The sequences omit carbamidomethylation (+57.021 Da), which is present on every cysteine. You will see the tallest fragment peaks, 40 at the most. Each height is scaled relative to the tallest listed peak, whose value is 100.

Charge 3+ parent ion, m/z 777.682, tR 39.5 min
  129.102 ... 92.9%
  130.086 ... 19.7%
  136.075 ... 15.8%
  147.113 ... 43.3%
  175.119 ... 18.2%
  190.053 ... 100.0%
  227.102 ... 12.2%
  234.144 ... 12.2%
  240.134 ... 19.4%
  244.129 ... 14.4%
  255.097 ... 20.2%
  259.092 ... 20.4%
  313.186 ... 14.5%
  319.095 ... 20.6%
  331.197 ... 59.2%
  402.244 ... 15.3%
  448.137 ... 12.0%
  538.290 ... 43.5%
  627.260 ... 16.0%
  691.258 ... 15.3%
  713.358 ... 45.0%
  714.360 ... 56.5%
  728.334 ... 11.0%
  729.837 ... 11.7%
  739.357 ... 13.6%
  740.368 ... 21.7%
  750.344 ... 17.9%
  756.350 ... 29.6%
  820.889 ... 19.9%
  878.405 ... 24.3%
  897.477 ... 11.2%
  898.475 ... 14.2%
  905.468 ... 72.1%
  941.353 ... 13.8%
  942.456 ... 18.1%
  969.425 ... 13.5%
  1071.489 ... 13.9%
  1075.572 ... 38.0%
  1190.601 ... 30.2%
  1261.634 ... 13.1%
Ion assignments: 147.11 y1 +K, 234.14 y2 +S, 331.20 y3 +P, 905.47 y8, 1075.57 y10 +GL, 538.29 y10^2, 1190.60 y11 +D, 1261.63 y12 +A, 739.36 y14^2 +SE, 820.89 y15^2 +Y, 878.41 y16^2 +D, 942.46 y17^2 +K, 1071.49 y19^2 +EE, 190.05 b1 +[Acetyl]-M[Oxidation], 319.10 b2 +E, 448.14 b3 +E, 691.26 b5 +KD, 941.35 b7 +YS, 129.10 y1-18, 130.09 y1-17, 313.19 y3-18, 255.10 b2-64, 627.26 b5-64, 756.35 prec-64^3, 244.13 internal KD, 259.09 internal EE, 136.08 imm. Y
Shortlist:
* [Acetyl]-M[Oxidation]EEKDYSEADGLSERTTPSK, very strong, 99%
PTMs: acetylation on the N-terminus and oxidation on M1
Molecular formula: C95H151N25O41S
Calculated mass: 2330.0220 Da
Intensity explained: 75%
Source protein: Band 4.1-like protein 1 (EPB41L1, Q9H4G0)
Position in protein: 63-82
Protein's organism: Homo sapiens
Neutral mass: 2330.024 Da
Order taken from the database: G11-L12, S13-T17

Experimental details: The biological source of the sample is Homo sapiens. Conditions of this sample: clinical group: histologically normal; time: adult; material: frontal cortex; extract: basic reversed-phase peptide fractionation; method: basic reversed-phase fractionation, LTQ Orbitrap Elite; fraction: 03. MS/MS fragmentation: HCD.